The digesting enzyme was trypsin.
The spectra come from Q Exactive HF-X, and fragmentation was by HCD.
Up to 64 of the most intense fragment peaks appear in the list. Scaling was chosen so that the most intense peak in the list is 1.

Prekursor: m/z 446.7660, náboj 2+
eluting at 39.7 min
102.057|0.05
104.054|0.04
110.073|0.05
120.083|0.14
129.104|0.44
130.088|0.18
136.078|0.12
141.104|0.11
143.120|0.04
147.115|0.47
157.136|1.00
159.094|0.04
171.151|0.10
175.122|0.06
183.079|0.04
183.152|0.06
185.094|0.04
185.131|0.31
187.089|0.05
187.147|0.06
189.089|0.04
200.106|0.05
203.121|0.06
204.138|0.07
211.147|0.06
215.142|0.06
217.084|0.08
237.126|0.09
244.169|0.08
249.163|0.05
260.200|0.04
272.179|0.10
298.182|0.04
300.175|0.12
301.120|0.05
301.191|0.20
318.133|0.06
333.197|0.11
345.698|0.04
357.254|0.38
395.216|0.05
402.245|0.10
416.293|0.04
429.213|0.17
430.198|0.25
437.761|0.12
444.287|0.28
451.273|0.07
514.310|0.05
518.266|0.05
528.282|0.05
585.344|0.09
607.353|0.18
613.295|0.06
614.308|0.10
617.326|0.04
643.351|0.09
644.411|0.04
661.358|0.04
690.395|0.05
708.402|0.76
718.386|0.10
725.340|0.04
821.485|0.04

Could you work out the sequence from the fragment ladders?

From precursor m/z 446.7660 and charge 2+, the neutral mass comes to 891.517 Da.

Starting from water plus a proton (19.018), the y series reads from the C-terminus:
y1 147.115: +128.097 = K
y2 260.200: +113.085 = L/I
y3 357.254: +97.054 = P
y4 444.287: +87.033 = S
y5 607.353: +163.066 = Y
y6 708.402: +101.049 = T
y7 821.485: +113.083 = L/I
From the last y ion up to MH+: 71.04 = A

Spectrum assigned to ALTYSPIK (calc. 891.507 Da). The steps do not tell L from I, so the letters chosen there are not shown by the ladders.

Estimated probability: 99%
Labelled peaks:
157.136,a2
708.402,y6
147.115,y1
129.104,y1-H2O
357.254,y3
185.131,b2
444.287,y4
607.353,y5
130.088,y1-NH3
437.761,prec-H2O++
136.078,imm Y
402.245,y7-H2O++
187.147,internal-LT-CO
183.152,internal-PI-CO
215.142,internal-LT
211.147,internal-PI
690.395,y6-H2O
518.266,b5-H2O
298.182,internal-SPI
260.200,y2
821.485,y7
185.094,internal-SP
345.698,y6-H2O++